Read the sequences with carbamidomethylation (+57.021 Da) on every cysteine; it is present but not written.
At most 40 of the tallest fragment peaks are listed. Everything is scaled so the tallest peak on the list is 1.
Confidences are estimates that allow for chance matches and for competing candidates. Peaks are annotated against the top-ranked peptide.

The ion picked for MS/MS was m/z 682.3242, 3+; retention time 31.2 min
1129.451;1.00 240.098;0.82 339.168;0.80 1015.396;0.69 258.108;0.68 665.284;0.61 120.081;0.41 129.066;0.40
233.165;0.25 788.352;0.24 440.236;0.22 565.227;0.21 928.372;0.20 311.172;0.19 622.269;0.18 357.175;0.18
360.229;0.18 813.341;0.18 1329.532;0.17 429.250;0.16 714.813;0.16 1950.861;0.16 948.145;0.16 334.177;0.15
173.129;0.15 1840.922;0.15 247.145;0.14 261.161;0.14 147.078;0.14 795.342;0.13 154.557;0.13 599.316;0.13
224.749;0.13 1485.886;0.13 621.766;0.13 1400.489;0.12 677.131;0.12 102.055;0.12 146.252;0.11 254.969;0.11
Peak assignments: 440.236 y3, 813.341 y6, 928.372 y7, 1015.396 y8, 1129.451 y9, 565.227 y9++, 621.766 y10++, 665.284 y11++, 714.813 y12++, 788.352 y13++, 258.108 b2, 357.175 b3, 795.342 y6-H2O, 240.098 b2-H2O, 339.168 b3-H2O, 599.316 b5-H2O, 102.055 a1, 233.165 LF-CO internal, 247.145 FV internal, 261.161 LF internal, 334.177 FVS internal, 360.229 VLF internal, 120.081 imm(F), 622.269 y10++ M+1
Proposed sequence: EQVLFVSINSDEEDHQR 0.99
Chemical formula: C86H133N25O33 | Calculated monoisotopic mass: 2043.9498 Da | Intensity explained: 76% | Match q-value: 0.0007 | Protein match: Protein disulfide-isomerase (ANN_23936, A0ABQ8S287) | Taxon: Periplaneta americana | Residues whose order the peaks leave open: E1-Q2, E12-D14, H15-R17

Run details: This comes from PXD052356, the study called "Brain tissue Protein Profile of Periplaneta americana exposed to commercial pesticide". The biological material was derived from Periplaneta americana. Proteome of brain tissue from American cockroaches killed by exposure to a commercial pesticide (Laxman Rekha) was profiled to identify proteins expressed under pesticide stress. A single pooled brain lysate from treated insects was analysed. The sample: material: brain tissue; treatment: commercial pesticide (Laxman Rekha). The digest was prepared with trypsin. Acquisition details: instrument Q Exactive, fragmentation HCD.